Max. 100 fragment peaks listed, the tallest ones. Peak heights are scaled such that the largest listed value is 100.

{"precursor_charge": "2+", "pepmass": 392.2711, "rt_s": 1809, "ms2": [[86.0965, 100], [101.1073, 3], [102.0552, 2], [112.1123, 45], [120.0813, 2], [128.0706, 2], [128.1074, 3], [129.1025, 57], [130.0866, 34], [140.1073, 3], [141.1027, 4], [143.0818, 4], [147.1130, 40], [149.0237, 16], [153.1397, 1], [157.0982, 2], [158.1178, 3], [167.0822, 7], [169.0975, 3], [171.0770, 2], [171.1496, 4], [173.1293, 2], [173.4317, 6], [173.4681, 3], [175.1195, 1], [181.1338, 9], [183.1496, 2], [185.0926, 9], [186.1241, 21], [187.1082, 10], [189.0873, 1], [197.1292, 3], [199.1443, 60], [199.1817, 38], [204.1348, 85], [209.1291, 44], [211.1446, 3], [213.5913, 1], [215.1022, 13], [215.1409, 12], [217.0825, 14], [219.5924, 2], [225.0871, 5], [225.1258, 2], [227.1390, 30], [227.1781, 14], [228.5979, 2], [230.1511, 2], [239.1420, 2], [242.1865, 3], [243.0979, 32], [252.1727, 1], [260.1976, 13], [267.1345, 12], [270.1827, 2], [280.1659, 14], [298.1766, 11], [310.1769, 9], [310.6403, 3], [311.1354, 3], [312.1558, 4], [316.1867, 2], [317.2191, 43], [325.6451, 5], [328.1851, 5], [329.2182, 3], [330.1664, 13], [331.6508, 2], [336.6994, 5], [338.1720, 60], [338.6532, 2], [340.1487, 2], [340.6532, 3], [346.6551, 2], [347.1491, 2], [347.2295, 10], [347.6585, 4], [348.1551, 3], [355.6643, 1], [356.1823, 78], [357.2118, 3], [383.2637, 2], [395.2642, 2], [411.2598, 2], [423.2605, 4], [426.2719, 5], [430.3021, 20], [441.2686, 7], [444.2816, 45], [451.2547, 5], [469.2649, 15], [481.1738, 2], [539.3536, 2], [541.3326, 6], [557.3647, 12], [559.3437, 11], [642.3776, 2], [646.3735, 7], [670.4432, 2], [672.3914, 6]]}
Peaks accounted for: 147.1130 y1, 260.1976 y2, 347.2295 y3, 444.2816 y4, 557.3647 y5, 670.4432 y6, 227.1781 b2, 129.1025 y1-H2O, 130.0866 y1-NH3, 242.1865 y2-H2O, 329.2182 y3-H2O, 426.2719 y4-H2O, 539.3536 y5-H2O, 270.1827 y5-H2O++, 199.1817 a2, 383.2637 p-H2O++, 280.1659 int(IPS-H2O), 298.1766 int(IPS), 411.2598 int(LIPS), 86.0965 Imm-L/I, 101.1073 Imm-K
Best match: ILIPSLK
Certainty: confident
Lower-ranked matches: none close
Mods: none; Calculated mass: 782.5266 Da; Explained intensity: 33%; Bonds covered: 6 of 6; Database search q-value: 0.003; Protein: Uncharacterized protein (HMPREF0397_0275, D5RAP0); Taxon: Fusobacterium nucleatum; Order taken from the database: none

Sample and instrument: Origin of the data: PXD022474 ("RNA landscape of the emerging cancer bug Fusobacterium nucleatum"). Organism(s): Fusobacterium nucleatum subsp. nucleatum ATCC 23726. Recorded for this sample: strain: ATCC 23726. Peptides were generated by digestion with trypsin. Measured on Orbitrap Fusion (HCD).